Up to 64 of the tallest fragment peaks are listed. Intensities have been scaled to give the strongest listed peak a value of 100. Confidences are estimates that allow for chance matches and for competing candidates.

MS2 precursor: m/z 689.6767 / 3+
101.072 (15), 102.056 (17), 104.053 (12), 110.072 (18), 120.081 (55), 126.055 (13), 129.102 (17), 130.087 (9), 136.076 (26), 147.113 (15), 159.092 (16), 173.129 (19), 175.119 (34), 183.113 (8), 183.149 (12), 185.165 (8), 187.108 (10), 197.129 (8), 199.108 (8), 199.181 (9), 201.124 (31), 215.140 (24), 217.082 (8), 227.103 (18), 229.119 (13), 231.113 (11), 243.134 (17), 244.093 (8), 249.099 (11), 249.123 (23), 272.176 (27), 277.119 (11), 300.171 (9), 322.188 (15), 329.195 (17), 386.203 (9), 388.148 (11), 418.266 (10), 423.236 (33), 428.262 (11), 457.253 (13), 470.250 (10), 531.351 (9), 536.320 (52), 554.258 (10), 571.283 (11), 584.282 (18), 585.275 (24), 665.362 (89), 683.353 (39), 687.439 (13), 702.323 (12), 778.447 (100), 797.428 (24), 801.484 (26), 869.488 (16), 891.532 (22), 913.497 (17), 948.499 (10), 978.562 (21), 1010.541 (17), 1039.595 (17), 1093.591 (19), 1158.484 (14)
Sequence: LSGQNAMGSQDSLLEITFR
Posterior probability: 0.99
Calculated monoisotopic mass: 2066.0103 Da | Error: -1.0 ppm | Matched intensity: 59% | Bond coverage: 13 of 18 | Protein match: Carboxyl-terminal PDZ ligand of neuronal nitric oxide synthase protein (NOS1AP, O75052) | Protein positions: 363-381 | Residues whose order the peaks leave open: L1-S2, G3-Q4, N5-A6, G8-Q10
Peaks accounted for:
- 778.447: y6
- 665.362: y5
- 120.081: imm(F)
- 536.320: y4
- 683.353: y12^2
- 175.119: y1
- 423.236: y3
- 201.124: b2
- 215.140: int IT
- 249.123: int TF
- 891.532: y7
- 978.562: y8
- 1093.591: y9
- 173.129: a2
- 102.056: imm(E)
- 243.134: int LE
- 101.072: imm(Q)
- 322.188: y2
- 1158.484: b12-H2O
- 104.053: imm(M)
- 702.323: b7
- 231.113: int TF-H2O
- 571.283: b6
- 388.148: int GSQD
- 554.258: b6-NH3
- 386.203: b4
- 244.093: int QD
- 197.129: int IT-H2O
- 183.113: b2-H2O

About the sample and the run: Sampled organism(s): Homo sapiens. The sample: material: kidney tissue; method: LC-MS/MS, Q Exactive HF. The peptides come from proteins digested with trypsin. MS2 fragmentation method: HCD.